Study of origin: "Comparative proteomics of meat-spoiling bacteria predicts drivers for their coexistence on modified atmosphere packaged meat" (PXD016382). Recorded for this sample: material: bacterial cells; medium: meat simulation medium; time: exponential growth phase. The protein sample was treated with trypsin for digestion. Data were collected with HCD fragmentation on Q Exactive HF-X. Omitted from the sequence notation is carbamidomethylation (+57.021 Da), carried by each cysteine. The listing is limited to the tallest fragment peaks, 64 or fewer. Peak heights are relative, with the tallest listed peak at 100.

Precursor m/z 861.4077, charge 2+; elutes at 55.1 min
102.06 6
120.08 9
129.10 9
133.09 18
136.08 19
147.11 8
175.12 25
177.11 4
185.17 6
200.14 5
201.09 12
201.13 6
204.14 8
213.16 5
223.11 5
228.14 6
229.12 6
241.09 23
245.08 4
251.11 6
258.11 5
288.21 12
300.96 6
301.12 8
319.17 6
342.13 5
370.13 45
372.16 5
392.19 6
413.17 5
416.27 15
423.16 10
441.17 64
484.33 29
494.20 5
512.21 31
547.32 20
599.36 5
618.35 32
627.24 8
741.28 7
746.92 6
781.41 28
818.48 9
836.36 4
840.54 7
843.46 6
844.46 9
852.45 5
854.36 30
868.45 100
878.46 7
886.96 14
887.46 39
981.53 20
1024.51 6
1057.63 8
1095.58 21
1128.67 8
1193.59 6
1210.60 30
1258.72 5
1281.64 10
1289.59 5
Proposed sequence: [-17.0265]-QEEAADNISYAMQLR (near certain, 99%)
Modified residues: cyclisation to pyroglutamate on the N-terminus
Chemical formula: C72H112N20O27S
Intensity explained: 68%
Backbone bonds with an ion: 12 of 14
Protein's organism: Brochothrix thermosphacta
Order not fixed by the main ion series: Q1-E2, A11-M12
Fragment assignments:
imm E 102.06
imm Y 136.08
y1 175.12
NI-CO internal 200.14
EA internal 201.09
IS internal 201.13
SY-CO internal 223.11
NI internal 228.14
b2 241.09
SY internal 251.11
AAD internal 258.11
y2 288.21
ADN internal 301.12
a3 342.13
b3 370.13
AADN internal 372.16
a4 413.17
y3 416.27
b4-H2O 423.16
b4 441.17
b5-H2O 494.20
b5 512.21
y5 618.35
b6 627.24
b7 741.28
y6 781.41
b8-H2O 836.36
b8 854.36
y7 868.45
y8 981.53
y9 1095.58
y10 1210.60
y11 1281.64